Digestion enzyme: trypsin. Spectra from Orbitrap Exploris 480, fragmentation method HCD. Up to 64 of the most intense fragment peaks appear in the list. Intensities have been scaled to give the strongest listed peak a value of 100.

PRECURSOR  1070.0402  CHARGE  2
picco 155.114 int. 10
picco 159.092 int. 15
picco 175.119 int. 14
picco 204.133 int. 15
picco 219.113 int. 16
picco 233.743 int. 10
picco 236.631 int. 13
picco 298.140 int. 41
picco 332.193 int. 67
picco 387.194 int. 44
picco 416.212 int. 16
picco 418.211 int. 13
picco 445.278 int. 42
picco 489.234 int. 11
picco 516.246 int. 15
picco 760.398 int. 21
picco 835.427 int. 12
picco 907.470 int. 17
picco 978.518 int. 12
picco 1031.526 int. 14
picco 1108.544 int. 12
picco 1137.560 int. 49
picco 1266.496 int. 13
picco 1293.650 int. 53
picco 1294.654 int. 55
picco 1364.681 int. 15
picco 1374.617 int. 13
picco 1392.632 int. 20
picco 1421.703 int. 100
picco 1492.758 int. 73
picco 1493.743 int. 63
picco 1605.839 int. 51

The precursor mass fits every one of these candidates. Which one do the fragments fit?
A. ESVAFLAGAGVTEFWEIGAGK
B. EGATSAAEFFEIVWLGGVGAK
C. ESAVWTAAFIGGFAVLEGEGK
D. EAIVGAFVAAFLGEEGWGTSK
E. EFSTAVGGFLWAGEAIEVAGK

A - ESVAFLAGAGVTEFWEIGAGK.

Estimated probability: 0.99
Identified fragments:
imm(W) 159.092
y2 204.133
internal AF 219.113
b3-H2O 298.140
y4 332.193
b4 387.194
y5 445.278
b5-H2O 516.246
y7 760.398
y8 907.470
y10 1137.560
y12 1293.650
y12 isotope 1294.654
y13 1364.681
y14 1421.703
y15 1492.758
y16 1605.839